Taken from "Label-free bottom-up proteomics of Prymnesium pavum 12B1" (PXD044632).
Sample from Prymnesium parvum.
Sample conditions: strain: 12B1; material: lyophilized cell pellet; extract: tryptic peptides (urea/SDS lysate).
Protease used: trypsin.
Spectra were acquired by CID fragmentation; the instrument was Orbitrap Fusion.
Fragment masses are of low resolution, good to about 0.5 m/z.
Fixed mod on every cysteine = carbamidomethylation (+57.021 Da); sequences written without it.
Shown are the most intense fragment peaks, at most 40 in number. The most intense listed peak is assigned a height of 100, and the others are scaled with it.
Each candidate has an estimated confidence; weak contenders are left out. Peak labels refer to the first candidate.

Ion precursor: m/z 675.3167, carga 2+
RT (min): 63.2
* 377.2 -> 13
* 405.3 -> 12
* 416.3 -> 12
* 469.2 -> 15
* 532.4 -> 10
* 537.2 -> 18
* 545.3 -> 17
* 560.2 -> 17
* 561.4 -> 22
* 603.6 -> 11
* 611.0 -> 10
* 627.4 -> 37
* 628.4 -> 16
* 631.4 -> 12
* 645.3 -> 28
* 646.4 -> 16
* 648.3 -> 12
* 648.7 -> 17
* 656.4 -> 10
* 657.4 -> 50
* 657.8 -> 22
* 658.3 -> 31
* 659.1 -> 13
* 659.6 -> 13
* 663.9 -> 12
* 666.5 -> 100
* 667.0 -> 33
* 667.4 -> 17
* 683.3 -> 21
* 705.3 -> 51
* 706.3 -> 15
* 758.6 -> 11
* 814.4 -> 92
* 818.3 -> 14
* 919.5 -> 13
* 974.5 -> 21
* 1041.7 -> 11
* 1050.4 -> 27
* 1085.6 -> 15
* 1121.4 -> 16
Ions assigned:
405.3 → y3
645.3 → b6
648.3 → y5
666.5 → prec-H2O^2
705.3 → y6
706.3 → y6+i
818.3 → y7
919.5 → y8
1050.4 → y9
First choice: GIEMTLGNEETR
ID confidence: 99%
PTMs: none; Theoretical neutral mass: 1348.6293 Da; Cleavages seen: 6 of 11; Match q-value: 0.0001; From protein: Glutamate/phenylalanine/leucine/valine/L-tryptophan dehydrogenase C-terminal domain-containing protein (AB1Y20_015066, A0AB34JZN8); Location: 417-428